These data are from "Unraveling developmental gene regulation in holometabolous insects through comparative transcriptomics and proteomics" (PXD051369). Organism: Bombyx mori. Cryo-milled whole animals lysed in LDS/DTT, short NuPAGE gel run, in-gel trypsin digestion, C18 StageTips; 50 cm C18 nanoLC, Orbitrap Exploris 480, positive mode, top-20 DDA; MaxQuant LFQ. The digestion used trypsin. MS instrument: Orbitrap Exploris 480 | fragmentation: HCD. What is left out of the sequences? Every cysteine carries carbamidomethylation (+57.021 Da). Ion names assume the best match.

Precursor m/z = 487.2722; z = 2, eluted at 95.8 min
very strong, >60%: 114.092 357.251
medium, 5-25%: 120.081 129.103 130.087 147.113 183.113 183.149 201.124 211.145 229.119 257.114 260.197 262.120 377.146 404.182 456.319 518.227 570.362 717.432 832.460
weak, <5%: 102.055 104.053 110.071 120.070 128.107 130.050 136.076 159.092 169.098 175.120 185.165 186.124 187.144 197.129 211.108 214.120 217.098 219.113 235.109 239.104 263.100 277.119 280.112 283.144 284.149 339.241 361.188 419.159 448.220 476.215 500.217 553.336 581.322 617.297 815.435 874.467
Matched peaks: 114.092 a1 | 120.081 immonium F | 129.103 y1-H2O | 130.087 y1-NH3 | 147.113 y1 | 183.149 int. PL-CO | 186.124 int. NV-CO | 197.129 int. VP | 211.145 int. PL | 214.120 int. NV | 229.119 a2 | 239.104 b2-H2O | 257.114 b2 | 260.197 y2 | 262.120 int. FN | 339.241 y3-H2O | 357.251 y3 | 361.188 int. FNV | 377.146 int. DFN | 404.182 b3 | 456.319 y4 | 476.215 int. DFNV | 500.217 b4-H2O | 518.227 b4 | 553.336 y5-NH3 | 570.362 y5 | 617.297 b5 | 717.432 y6 | 815.435 y7-NH3 | 832.460 y7
Rank 1: [+42.0106]-VDFNVPLK, 85%; else something unlisted, 15%
Chemical formula: C46H72N10O13 | Calculated mass: 972.5280 Da | Precursor mass error: +1.9 ppm | Matched intensity: 87% | Bond coverage: 7 of 7 | Observed mass: 972.530 Da | Order not fixed by the main ion series: none